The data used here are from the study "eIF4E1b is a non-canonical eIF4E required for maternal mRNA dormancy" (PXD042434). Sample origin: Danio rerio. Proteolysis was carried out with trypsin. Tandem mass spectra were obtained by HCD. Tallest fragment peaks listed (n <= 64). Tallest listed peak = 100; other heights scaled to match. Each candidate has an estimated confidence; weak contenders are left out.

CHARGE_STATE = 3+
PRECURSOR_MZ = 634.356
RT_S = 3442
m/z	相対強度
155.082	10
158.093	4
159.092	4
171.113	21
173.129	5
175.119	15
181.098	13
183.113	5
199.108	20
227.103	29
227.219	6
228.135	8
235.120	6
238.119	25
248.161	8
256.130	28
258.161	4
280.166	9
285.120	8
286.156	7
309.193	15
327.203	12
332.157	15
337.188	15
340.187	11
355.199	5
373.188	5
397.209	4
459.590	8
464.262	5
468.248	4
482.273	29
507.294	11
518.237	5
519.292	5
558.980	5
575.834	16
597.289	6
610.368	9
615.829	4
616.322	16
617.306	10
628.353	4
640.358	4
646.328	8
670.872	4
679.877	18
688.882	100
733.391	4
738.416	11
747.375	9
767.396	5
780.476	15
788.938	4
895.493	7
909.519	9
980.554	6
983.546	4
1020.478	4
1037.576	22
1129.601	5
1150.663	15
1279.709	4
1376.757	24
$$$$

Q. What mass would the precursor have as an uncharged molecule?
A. Mass (neutral) 1900.046 Da, computed as (m/z − 1.00728) × 3.

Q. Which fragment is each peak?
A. y2 +TK (248.161), y4 +PH (482.273), y5 +K (610.368), y7 +GL (780.476), y8 +E (909.519), y9 +A (980.554), y10 +G (1037.576), y10²⁺ (519.292), y11 +L (1150.663), y11²⁺ (575.834), y12 +E (1279.709), y12²⁺ (640.358), y13 +P (1376.757), y13²⁺ (688.882), y14²⁺ +V (738.416), y15²⁺ +T (788.938), b2 +GL (171.113), b3 +G (228.135), y4-H2O (464.262), y13-H2O²⁺ (679.877), b6-H2O (507.294), b8-H2O (733.391), prec-H2O³⁺ (628.353), GP internal (155.082), PT-H2O internal (181.098), PT internal (199.108), PE internal (227.103), PH internal (235.120), GPT-H2O internal (238.119), GPT internal (256.130), PEL internal (340.187), GPTV internal (355.199), PELG internal (397.209), PELGA internal (468.248), PELGAE internal (597.289)

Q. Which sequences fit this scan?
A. GLGPTVPELGAEGLKPHTK
Estimated probability: 0.99

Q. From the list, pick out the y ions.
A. y2, y4, y5, y7, y8, y9, y10, y11, y12, y13, y14 and y15.

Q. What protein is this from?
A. Isochorismatase domain-containing protein 2 (isoc2, A0JME6), residues 60 to 78.

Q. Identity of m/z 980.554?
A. m/z 980.554 is y9: the last 9 residues (AEGLKPHTK), charge 1+.

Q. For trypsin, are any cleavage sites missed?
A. No, none.